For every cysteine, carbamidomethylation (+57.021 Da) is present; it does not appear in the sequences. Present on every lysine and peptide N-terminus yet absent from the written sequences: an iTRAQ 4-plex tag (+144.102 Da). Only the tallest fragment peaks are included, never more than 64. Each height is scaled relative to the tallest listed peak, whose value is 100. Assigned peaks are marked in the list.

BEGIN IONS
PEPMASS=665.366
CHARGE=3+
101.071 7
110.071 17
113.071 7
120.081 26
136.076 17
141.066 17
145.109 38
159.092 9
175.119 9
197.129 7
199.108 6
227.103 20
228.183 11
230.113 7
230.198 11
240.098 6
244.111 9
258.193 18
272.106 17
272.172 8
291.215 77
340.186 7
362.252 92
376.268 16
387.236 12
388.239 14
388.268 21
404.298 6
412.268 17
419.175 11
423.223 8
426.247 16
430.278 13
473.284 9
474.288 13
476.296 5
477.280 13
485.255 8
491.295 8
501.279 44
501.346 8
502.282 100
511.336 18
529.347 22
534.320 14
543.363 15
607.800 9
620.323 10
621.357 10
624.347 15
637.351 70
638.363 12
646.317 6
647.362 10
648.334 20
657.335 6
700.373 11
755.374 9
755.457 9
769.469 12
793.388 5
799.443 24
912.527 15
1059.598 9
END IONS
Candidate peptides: no reliable match

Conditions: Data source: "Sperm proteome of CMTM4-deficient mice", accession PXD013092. This sample is of Mus musculus origin. The sample: material: sperm; itraq mix: Cmtm4 knockout and wild type. Digestion: trypsin. The data come from Q Exactive.